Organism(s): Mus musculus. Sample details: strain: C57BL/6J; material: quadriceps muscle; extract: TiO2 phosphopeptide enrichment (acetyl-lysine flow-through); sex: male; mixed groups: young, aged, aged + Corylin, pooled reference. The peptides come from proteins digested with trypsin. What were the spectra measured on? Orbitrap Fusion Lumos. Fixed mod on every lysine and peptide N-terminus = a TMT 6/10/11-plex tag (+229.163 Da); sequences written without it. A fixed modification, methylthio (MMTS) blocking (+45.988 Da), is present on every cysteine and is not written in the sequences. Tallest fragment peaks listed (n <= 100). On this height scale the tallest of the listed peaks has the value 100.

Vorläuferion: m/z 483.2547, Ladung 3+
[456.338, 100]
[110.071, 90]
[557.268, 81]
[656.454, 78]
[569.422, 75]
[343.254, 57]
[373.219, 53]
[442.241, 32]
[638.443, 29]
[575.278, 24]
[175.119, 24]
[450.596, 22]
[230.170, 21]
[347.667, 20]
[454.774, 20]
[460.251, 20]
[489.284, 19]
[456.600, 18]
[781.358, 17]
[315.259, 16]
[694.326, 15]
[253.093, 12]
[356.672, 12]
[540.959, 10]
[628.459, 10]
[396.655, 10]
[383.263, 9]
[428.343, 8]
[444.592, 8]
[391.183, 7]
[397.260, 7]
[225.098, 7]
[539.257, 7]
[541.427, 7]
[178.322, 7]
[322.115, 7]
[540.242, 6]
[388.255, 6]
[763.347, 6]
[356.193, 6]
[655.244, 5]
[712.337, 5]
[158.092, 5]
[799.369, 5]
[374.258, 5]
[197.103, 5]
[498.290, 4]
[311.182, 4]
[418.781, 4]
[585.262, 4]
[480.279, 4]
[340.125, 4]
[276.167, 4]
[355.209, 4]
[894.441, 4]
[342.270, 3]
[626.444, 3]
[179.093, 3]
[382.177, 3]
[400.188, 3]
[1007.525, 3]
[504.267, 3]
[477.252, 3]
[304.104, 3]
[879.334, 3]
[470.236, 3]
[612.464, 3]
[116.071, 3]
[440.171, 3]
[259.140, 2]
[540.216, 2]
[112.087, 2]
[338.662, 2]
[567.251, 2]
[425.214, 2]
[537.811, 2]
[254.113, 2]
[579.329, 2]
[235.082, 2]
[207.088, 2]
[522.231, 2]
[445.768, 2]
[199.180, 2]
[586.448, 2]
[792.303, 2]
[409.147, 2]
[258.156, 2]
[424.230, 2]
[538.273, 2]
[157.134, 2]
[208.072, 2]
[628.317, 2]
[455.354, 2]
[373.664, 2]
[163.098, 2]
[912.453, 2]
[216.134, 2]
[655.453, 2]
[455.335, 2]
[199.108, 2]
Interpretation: ILLSHDS[Phospho]PTR
Conf.: almost certain
Modified residues: phosphorylation on S7
Elemental formula: C57[13C]4H104N16[15N]O21P
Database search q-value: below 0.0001
From protein: Actin-binding Rho-activating protein (Abra, Q8BUZ1)
Species: Mus musculus
Peak labels: 110.071 [imm H] | 112.087 [imm R-NH3] | 158.092 [y1-NH3] | 175.119 [y1] | 197.103 [internal-SH-CO] | 199.108 [internal-PT] | 207.088 [internal-SH-H2O] | 225.098 [internal-SH] | 230.170 [cleaved tag] | 253.093 [internal-HD] | 258.156 [y2-H2O] | 259.140 [y2-NH3] | 276.167 [y2] | 315.259 [a1] | 322.115 [internal-SHD-H2O] | 340.125 [internal-SHD] | 343.254 [b1] | 347.667 [y6-H3PO4^2+] | 355.209 [y3-H2O] | 356.193 [y3-NH3] | 373.219 [y3] | 388.255 [b5-H2O^2+] | 391.183 [y7-H3PO4^2+] | 396.655 [y6^2+] | 397.260 [b5^2+] | 428.343 [a2] | 440.171 [y7^2+] | 442.241 [y4-H3PO4] | 445.768 [b6-H2O^2+] | 450.596 [parent-H3PO4^3+] | 454.774 [b6^2+] | 456.338 [b2] | 477.252 [parent-H2O^3+] | 489.284 [b7-H3PO4^2+] | 504.267 [y9-H3PO4^2+] | 537.811 [b8-H3PO4^2+] | 538.273 [b7^2+] | 540.216 [y4] | 541.427 [a3] | 557.268 [y5-H3PO4] | 569.422 [b3] | 628.317 [b9-H2O^2+] | 628.459 [a4] | 638.443 [b4-H2O] | 655.244 [y5] | 656.454 [b4] | 694.326 [y6-H3PO4] | 781.358 [y7-H3PO4] | 792.303 [y6] | 879.334 [y7] | 894.441 [y8-H3PO4] | 1007.525 [y9-H3PO4]